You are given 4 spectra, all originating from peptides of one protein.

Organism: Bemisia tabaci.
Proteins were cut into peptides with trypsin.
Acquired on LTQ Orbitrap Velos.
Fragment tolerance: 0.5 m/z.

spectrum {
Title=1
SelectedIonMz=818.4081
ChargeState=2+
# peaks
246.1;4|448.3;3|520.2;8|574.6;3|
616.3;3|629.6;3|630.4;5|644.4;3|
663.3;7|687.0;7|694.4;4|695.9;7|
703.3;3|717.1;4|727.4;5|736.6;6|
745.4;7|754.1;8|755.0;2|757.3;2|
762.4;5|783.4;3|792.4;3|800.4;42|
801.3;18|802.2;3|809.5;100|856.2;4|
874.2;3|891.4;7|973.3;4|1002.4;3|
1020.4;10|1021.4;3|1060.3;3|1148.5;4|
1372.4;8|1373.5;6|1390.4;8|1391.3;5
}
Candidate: ETEQKEEVSKSDVK - 99%
What each peak is:
246.1: y2
448.3: y4
663.3: y6
762.4: y7
891.4: y8
1020.4: y9
1148.5: y10
703.3: y12²⁺
754.1: y13²⁺
616.3: b5
874.2: b7
973.3: b8
1060.3: b9
1390.4: b12
1002.4: y9-H2O
727.4: b6-H2O
856.2: b7-H2O
1372.4: b12-H2O
809.5: parent-H2O²⁺
1021.4: y9 iso1
1391.3: b12 iso1

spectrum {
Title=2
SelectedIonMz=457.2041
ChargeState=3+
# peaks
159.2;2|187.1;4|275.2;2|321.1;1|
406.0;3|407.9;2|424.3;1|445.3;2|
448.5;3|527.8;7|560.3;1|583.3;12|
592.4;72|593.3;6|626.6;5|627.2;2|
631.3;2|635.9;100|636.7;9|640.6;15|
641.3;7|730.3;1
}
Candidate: VSEEDAVSC(mmts)EKK - 99%
What each peak is:
275.2: y2
640.6: y5
406.0: y7²⁺
527.8: y9²⁺
592.4: y10²⁺
635.9: y11²⁺
187.1: b2
445.3: b4
560.3: b5
631.3: b6
730.3: b7
583.3: y10-H2O²⁺
159.2: a2

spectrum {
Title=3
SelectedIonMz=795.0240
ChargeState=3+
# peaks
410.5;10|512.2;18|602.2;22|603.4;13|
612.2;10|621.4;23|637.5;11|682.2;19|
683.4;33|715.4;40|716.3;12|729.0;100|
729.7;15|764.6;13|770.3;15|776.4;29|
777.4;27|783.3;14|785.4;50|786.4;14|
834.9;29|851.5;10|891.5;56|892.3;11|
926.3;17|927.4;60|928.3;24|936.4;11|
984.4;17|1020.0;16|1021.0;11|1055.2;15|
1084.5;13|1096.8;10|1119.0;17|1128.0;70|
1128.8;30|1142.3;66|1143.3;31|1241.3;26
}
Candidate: KSEAADIPDSKVSEEDAVSC(mmts)EK - 99%
What each peak is:
512.2: y4
682.2: y6
926.3: y8
1055.2: y9
1142.3: y10
1241.3: y11
729.0: y13²⁺
834.9: y15²⁺
891.5: y16²⁺
984.4: y18²⁺
1020.0: y19²⁺
1084.5: y20²⁺
1128.0: y21²⁺
602.2: b6
715.4: b7
927.4: b9
851.5: b16²⁺
936.4: b18²⁺
612.2: b12-H2O²⁺ or y11-H2O²⁺
621.4: y11²⁺ or b12²⁺
1119.0: b21²⁺ or y21-H2O²⁺
716.3: b7 iso1
928.3: b9 iso1
1143.3: y10 iso1

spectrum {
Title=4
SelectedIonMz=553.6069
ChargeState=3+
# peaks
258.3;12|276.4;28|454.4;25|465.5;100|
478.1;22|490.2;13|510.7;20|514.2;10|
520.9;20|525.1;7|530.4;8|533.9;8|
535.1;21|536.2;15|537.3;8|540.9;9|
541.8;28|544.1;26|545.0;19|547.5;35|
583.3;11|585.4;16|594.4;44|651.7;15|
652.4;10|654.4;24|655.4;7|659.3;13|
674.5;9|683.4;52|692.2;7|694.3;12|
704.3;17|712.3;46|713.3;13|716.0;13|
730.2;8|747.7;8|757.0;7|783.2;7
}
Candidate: EVKDEEPKEVAEEK - 99%
What each peak is:
704.3: y6
465.5: y8²⁺
594.4: y10²⁺
651.7: y11²⁺
716.0: y12²⁺
730.2: b6
692.2: b12²⁺
712.3: b6-H2O
533.9: b9-H2O²⁺
683.4: b12-H2O²⁺
583.3: b5-H2O or b10-H2O²⁺
547.5: parent-H2O³⁺

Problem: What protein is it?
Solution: Gelsolin-related protein (BEMITA_LOCUS9370, A0A7S5HGL8).

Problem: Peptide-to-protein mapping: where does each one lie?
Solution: ETEQKEEVSKSDVK (18-31), EVKDEEPKEVAEEK (32-45), KSEAADIPDSKVSEEDAVSCEK (104-125), VSEEDAVSCEKK (115-126).

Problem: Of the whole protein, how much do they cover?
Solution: They cover 34% of the protein, 51 of its 151 residues.